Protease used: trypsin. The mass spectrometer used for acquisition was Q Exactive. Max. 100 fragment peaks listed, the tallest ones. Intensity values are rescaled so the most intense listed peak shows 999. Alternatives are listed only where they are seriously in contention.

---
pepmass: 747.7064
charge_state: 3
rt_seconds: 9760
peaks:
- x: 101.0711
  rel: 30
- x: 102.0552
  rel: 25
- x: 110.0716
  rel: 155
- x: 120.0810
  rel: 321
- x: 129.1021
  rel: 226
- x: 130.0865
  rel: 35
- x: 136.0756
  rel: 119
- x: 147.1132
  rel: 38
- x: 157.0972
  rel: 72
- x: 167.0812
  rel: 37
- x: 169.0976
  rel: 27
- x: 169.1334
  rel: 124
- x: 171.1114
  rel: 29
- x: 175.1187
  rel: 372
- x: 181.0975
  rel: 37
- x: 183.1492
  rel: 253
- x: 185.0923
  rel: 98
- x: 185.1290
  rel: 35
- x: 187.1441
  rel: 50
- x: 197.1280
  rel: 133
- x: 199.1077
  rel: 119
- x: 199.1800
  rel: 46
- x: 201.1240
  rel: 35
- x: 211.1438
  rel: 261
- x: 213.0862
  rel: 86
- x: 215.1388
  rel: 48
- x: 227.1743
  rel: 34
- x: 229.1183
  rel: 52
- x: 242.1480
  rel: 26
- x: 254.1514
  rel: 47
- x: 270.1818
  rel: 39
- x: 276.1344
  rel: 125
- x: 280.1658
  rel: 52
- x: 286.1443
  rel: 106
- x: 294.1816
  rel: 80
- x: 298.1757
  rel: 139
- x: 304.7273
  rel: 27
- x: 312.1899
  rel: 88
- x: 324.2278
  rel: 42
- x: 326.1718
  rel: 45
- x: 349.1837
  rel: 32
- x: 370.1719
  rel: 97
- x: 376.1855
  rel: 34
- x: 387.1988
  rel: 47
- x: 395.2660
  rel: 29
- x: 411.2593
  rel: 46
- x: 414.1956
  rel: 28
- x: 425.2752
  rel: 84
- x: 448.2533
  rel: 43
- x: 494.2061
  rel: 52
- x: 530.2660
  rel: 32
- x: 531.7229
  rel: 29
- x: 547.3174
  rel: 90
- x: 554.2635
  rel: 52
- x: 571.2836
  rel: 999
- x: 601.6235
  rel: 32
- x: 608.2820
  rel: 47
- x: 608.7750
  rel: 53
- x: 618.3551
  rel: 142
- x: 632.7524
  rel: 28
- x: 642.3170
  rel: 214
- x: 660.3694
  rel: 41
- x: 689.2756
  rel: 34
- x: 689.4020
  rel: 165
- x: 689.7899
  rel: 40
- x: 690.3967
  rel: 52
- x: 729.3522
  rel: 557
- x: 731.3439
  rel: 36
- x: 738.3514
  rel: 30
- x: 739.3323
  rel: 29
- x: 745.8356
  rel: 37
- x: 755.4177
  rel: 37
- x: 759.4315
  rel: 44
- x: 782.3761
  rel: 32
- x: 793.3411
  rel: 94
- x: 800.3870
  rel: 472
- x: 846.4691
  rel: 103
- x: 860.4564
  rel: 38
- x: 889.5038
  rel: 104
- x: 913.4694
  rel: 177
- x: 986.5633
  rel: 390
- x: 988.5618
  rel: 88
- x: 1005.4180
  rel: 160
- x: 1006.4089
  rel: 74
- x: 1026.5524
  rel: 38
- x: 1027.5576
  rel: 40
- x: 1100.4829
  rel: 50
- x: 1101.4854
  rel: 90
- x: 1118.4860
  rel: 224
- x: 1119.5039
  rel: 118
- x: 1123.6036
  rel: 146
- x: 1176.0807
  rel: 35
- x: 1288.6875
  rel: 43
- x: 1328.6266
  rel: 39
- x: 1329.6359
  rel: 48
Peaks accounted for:
175.1187	y1
387.1988	y3
571.2836	y5
286.1443	y5(2+)
642.3170	y6
729.3522	y7
800.3870	y8
913.4694	y9
1026.5524	y10
1123.6036	y11
229.1183	b2
376.1855	b3
793.3411	b7
1005.4180	b9
1118.4860	b10
1328.6266	b12
370.1719	y3-NH3
554.2635	y5-NH3
782.3761	y8-H2O
689.2756	b6-NH3
1100.4829	b10-H2O
1101.4854	b10-NH3
201.1240	a2
157.0972	internal-SP-CO
167.0812	internal-SP-H2O
169.0976	internal-AP
183.1492	internal-LP-CO
185.0923	internal-SP
185.1290	internal-LA
199.1800	internal-LL-CO
211.1438	internal-LP
213.0862	internal-PD
227.1743	internal-LL
276.1344	internal-FQ
324.2278	internal-LPL
326.1718	internal-PDL
395.2660	internal-PLLA
101.0711	imm. Q
120.0810	imm. F
1027.5576	y10 iso1
1329.6359	b12 iso1
Hits:
  LDFQSDSPDLPLLASAPSPDR	near certain, 99%
Mass error: +0.6 ppm
Explained intensity: 60%
Bonds covered: 13 of 20
Residues the ladder does not order: L1-D2, Q4-S7, P8-D9, P17-S18, P19-D20